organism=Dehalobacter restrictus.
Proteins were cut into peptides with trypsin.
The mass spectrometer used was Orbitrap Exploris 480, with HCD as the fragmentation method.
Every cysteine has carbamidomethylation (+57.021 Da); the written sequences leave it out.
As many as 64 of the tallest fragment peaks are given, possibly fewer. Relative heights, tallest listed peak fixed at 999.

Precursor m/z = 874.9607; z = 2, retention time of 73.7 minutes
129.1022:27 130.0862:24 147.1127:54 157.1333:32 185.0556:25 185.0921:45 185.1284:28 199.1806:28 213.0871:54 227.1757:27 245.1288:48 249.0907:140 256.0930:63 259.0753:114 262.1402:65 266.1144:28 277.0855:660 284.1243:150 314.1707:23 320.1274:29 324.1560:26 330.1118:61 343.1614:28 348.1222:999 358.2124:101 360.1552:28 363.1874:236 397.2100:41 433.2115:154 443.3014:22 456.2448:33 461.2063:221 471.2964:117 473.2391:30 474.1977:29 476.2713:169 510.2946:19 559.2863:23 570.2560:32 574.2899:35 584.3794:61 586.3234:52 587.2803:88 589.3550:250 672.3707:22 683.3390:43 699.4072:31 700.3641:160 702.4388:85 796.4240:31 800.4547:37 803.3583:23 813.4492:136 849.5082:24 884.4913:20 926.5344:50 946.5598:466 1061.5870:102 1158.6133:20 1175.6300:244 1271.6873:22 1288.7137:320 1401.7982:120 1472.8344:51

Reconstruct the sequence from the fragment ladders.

Since the precursor at m/z 874.9607 has charge 2+, its neutral mass is 1747.907 Da.

Reading the y ions from the C-terminus, with water plus a proton (19.018) as the start:
y1 147.1127: +128.0949 = K
y2 262.1402: +115.0275 = D
y3 363.1874: +101.0472 = T
y4 476.2713: +113.0839 = L/I
y5 589.3550: +113.0837 = L/I
y6 702.4388: +113.0838 = L/I
y7 849.5082: +147.0694 = F
y8 946.5598: +97.0516 = P
y9 1061.5870: +115.0272 = D
y10 1175.6300: +114.0430 = N
y11 1288.7137: +113.0837 = L/I
y12 1401.7982: +113.0845 = L/I
y13 1472.8344: +71.0362 = A
Whole peptide (MH+) minus the last y ion: 276.08 = perhaps E + M(+15.99) (order unknown)

The b-ion series, read from the N-terminus, with a start of 1.007 (one proton):
b2 277.0855: +276.0782 = perhaps E + M(+15.99) (order unknown)
b3 348.1222: +71.0367 = A
b4 461.2063: +113.0841 = L/I
b5 574.2899: +113.0836 = L/I
b7 803.3583: +229.0684 = perhaps D + N (order unknown)

Together the steps give [gap 276.0782]ALLNDPFLLLTDK, with each open stretch written as its mass. Mass does not tell L from I, so L stands for either.

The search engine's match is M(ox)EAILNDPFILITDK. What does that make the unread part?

M(ox)E accounts for the 276.0782 gap (calc. 276.078).
The peptide's calculated mass is 1747.907 Da.

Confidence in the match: almost certain, 99%
Ions assigned: 147.1127 (y1), 262.1402 (y2), 363.1874 (y3), 476.2713 (y4), 589.3550 (y5), 702.4388 (y6), 849.5082 (y7), 946.5598 (y8), 1061.5870 (y9), 1175.6300 (y10), 1288.7137 (y11), 1401.7982 (y12), 1472.8344 (y13), 277.0855 (b2), 348.1222 (b3), 461.2063 (b4), 574.2899 (b5), 803.3583 (b7), 129.1022 (y1-18), 130.0862 (y1-17), 1158.6133 (y10-17), 1271.6873 (y11-17), 213.0871 (b2-64), 259.0753 (b2-18), 284.1243 (b3-64), 330.1118 (b3-18), 397.2100 (b4-64), 510.2946 (b5-64), 249.0907 (a2), 320.1274 (a3), 433.2115 (a4), 157.1333 (internal AI-28), 185.1284 (internal AI), 199.1806 (internal IL-28), 227.1757 (internal IL), 245.1288 (internal PF), 314.1707 (internal EAI), 343.1614 (internal LND), 358.2124 (internal PFI), 360.1552 (internal DPF), 456.2448 (internal ILND), 471.2964 (internal PFIL), 473.2391 (internal DPFI), 474.1977 (internal NDPF), 584.3794 (internal PFILI)